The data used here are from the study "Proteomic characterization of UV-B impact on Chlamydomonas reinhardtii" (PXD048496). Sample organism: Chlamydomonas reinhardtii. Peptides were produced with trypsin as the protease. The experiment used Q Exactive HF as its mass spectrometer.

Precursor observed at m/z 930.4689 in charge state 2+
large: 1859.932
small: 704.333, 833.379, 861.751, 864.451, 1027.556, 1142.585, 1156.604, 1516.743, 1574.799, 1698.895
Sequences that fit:
* GIDRFDEPVLSMRPLD - 90%
Modified residues: none; Elemental formula: C81H130N22O26S; Calculated monoisotopic mass: 1858.9247 Da; Precursor error: -0.8 ppm; Intensity explained: 89%; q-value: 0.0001; Protein: Photosystem II CP43 reaction center protein (psbC, P10898); Location: 446-461; Observed mass: 1858.923 Da; Order taken from the database: G1-D3, R4-D6, P8-L10, S11-D16
Peak annotations:
ion	m/z
y9	1027.556
y10	1156.604
y13	1574.799
b6	704.333
b7	833.379
b10	1142.585
p	1859.932